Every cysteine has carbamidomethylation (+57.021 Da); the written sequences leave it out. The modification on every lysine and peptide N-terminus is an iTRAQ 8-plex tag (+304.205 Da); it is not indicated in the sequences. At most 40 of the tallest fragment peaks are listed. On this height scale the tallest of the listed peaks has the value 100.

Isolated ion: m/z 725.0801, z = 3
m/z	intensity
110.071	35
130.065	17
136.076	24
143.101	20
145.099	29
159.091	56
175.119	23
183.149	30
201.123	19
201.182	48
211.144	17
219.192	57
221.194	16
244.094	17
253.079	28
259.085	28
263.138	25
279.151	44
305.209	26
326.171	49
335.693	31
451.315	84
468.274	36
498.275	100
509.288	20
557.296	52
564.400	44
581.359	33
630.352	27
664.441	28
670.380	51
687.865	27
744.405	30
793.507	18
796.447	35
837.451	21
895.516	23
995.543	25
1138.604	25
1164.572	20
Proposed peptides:
- YLSQVQDLETQLK	99%
Chemical formula: C83[13C]14H161N23[15N]2O30; Theoretical neutral mass: 2172.2252 Da; Explained intensity: 26%; Organism: Penaeus vannamei; Neutral mass: 2172.218 Da; Residues the ladder does not order: S3-Q4, Q6-D7, L8-E9, T10-Q11
Identified fragments:
136.076  imm. Y
305.209  tag ion
451.315  y1
468.274  b1
564.400  y2
581.359  b2
793.507  y4
796.447  b4
895.516  b5
1138.604  b7

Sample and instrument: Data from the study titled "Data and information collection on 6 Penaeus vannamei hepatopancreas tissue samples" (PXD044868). This one is from Penaeus vannamei. The sample: material: hepatopancreas; treatment: white spot syndrome virus infection; time: 12 h post infection. Protein cleavage by trypsin. The spectra were recorded on Q Exactive HF.